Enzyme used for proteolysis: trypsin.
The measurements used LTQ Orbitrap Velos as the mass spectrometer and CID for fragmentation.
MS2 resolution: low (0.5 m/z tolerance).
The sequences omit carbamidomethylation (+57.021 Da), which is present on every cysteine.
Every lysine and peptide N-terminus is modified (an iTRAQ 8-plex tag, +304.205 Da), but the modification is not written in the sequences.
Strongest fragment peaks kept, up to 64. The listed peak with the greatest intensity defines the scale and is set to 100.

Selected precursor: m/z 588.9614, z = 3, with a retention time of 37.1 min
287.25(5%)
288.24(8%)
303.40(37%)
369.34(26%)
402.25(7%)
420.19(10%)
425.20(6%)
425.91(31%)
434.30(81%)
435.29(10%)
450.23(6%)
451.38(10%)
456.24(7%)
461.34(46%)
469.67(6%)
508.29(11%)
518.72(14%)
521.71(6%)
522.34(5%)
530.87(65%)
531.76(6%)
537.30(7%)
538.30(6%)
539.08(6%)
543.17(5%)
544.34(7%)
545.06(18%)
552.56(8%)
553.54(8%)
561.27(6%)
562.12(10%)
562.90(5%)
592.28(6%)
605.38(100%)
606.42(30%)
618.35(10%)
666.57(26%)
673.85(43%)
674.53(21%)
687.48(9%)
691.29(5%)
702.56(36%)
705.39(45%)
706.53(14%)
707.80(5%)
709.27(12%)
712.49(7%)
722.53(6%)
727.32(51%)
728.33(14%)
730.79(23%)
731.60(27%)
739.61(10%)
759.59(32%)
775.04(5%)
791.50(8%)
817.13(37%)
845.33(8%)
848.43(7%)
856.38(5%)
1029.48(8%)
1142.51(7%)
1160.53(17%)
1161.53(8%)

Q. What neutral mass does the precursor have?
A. It comes to 1763.862 Da, via (m/z − 1.00728) × 3.

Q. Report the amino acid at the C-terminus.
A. Arginine (R).

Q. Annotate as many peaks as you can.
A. y_2 (288.24), y_5^2+ (303.40), y_8^2+ (425.20), b_1 (434.30), b_1 isotope (435.29), y_3 (451.38), y_4 (508.29), y_10-H2O^2+ (521.71), y_10^2+ (530.87), y_5 (605.38), y_5 isotope (606.42), b_3 (618.35), y_13^2+ (666.57), b_4 (705.39), b_4 isotope (706.53), b_12^2+ (739.61), y_7 (791.50), y_8 (848.43), b_9-H2O (1142.51), b_9 (1160.53), b_9 isotope (1161.53)

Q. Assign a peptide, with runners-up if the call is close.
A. EPSSPDGGEPGYIR
Est. probability: 99%
Could also be: none found

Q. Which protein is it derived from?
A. Phospholipid-transporting ATPase ABCA3 (Abca3, A0A0G2K1Q8, Rattus norvegicus), residues 195 to 208.

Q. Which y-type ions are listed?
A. y2, y3, y4, y5, y7, y8, y10 and y13.

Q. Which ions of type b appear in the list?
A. b1, b3, b4, b9 and b12.

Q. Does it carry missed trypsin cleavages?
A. Missed sites: 0.